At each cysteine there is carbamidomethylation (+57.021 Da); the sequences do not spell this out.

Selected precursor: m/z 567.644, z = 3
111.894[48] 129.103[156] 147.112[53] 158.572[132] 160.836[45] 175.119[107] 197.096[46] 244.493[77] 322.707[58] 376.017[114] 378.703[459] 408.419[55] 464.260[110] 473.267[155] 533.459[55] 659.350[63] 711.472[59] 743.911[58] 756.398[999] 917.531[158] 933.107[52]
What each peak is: y(1) = 175.119, y(7)++ = 378.703, b(8)-H2O++ = 464.260, b(8)++ = 473.267, y(6) = 659.350, y(7) = 756.398
Rank 1: SQIHKHTIPANIADR, 0.60

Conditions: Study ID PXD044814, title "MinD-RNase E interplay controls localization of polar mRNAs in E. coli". The analysed material came from Escherichia coli. Experimental condition: strain: chi1488 (minicell-producing); material: minicells (cell poles); extract: anti-GFP pull-down of MS2-GFP-bound RNA, on-bead tryptic digest. Cleavage enzyme: trypsin. The instrument in this experiment was Q Exactive Plus. The software merged each recognised isotope cluster into one peak at charge 1.